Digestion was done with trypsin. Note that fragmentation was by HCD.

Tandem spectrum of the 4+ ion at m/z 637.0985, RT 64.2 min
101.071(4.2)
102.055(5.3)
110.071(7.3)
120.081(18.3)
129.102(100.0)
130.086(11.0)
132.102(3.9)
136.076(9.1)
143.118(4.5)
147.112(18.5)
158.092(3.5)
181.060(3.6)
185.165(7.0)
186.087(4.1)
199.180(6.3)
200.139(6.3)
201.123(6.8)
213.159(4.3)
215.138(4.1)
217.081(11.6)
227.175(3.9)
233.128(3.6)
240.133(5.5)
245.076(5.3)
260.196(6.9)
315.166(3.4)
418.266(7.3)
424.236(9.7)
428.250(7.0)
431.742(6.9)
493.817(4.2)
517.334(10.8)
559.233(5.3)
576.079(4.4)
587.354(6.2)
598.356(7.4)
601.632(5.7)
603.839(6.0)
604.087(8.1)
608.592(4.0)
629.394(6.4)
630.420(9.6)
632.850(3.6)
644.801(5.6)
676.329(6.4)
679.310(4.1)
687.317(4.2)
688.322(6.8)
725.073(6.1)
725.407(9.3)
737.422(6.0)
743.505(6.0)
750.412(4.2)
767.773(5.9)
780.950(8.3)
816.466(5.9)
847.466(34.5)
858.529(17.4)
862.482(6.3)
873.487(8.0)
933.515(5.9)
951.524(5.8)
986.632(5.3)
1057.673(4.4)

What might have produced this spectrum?
DEKGEKINASTDSLAKDLIVSALK - 99%

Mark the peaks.
mz,ion
147.112,y1
260.196,y2
418.266,y4
517.334,y5
630.420,y6
743.505,y7
858.529,y8
986.632,y9
493.817,y9 2+
1057.673,y10
629.394,y12 2+
737.422,y14 2+
780.950,y15 2+
816.466,y16 2+
873.487,y17 2+
725.073,y21 3+
767.773,y22 3+
576.079,y22 4+
245.076,b2
559.233,b5
644.801,b12 2+
688.322,b13 2+
601.632,b17 3+
129.102,y1-H2O
130.086,y1-NH3
201.123,y4-NH3 2+
679.310,b13-H2O 2+
217.081,a2
632.850,p-NH3 4+
315.166,internal EKG
428.250,internal GEKI
102.055,Imm-E
725.407,y21 3+ iso1